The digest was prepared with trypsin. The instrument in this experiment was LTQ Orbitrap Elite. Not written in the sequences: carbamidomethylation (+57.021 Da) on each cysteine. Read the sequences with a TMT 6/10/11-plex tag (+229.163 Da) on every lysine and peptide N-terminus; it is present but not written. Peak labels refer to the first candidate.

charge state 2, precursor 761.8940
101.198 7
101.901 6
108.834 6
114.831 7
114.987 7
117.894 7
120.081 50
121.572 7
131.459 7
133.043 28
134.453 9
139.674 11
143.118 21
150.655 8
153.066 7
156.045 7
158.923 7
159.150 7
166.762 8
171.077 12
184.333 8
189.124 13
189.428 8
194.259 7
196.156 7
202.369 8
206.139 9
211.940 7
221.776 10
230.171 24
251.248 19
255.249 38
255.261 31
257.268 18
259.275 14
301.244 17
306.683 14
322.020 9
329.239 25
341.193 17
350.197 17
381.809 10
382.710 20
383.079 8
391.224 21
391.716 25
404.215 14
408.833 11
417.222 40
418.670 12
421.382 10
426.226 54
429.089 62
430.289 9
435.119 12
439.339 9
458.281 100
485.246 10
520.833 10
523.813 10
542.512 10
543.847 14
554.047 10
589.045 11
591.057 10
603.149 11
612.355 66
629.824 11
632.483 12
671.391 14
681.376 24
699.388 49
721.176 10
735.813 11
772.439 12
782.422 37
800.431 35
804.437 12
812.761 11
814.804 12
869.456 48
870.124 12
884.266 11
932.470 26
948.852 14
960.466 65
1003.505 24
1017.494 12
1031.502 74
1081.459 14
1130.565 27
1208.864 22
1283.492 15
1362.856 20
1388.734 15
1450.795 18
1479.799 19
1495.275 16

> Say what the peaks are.
- 189.124: y2 +LG
- 329.239: b1 +V
- 458.281: b2 +E
- 612.355: b4 +PG
- 699.388: b5 +S
- 800.431: b6 +T
- 960.466: b7 +C
- 1031.502: b8 +A
- 1130.565: b9 +V
- 681.376: b5-H2O
- 782.422: b6-H2O
- 301.244: a1
- 430.289: a2
- 671.391: a5
- 772.439: a6
- 932.470: a7
- 1003.505: a8
- 120.081: immonium F
- 133.043: immonium C(cam)
- 230.171: whole tag

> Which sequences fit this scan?
* VEPGSTCAVFGLG 99%